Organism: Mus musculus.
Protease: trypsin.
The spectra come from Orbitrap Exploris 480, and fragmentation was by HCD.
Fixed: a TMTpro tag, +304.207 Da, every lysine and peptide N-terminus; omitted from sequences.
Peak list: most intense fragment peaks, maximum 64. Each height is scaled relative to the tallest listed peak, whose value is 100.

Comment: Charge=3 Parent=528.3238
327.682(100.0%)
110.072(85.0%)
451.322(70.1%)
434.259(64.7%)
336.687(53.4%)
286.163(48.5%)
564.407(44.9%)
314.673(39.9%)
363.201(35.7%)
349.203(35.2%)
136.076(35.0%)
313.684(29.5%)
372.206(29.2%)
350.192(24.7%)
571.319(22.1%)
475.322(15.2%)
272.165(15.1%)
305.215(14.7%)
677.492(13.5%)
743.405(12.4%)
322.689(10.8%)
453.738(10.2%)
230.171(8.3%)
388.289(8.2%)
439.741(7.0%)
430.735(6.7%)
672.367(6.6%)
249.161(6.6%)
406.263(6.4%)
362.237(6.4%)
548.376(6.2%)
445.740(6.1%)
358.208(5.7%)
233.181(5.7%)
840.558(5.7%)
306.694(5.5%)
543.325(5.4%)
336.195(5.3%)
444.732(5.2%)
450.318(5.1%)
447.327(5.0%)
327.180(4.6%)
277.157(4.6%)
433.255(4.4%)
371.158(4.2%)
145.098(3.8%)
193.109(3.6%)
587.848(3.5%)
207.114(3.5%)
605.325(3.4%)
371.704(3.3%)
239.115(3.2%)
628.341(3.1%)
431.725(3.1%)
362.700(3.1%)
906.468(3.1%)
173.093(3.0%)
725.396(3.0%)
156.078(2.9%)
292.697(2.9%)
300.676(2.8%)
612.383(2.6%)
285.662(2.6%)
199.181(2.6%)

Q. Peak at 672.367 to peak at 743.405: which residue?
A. Gap 71.038: alanine (A), residue mass 71.037.

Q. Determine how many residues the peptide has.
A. It contains 8 residues.

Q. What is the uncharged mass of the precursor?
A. Subtract 1.00728 from the m/z and multiply the result by 3: 1581.950 Da.

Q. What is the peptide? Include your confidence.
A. EHTAYLIK (0.99)

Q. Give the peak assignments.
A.
b3-H2O++ 327.682
imm H 110.072
y1 451.322
b1 434.259
b3++ 336.687
b2++ 286.163
y2 564.407
b4-H2O++ 363.201
imm Y 136.076
b4++ 372.206
b2 571.319
tag ion 305.215
y3 677.492
b4 743.405
b5++ 453.738
b3 672.367
a1 406.263
y4 840.558
a2 543.325
b5-H2O++ 444.732
b2-H2O++ 277.157
int TA-CO 145.098
int HT 239.115
b5 906.468
int TA 173.093
b4-H2O 725.396

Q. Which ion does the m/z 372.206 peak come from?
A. m/z 372.206 = b4++; the first 4 residues (EHTA), charge 2+.

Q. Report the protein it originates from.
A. Cytochrome b-c1 complex subunit 1, mitochondrial (Uqcrc1, Q9CZ13), residues 127 to 134.

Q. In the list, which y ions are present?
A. y1, y2, y3 and y4.

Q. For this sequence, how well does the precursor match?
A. Theory gives m/z 528.3198; the error is then +7.6 ppm.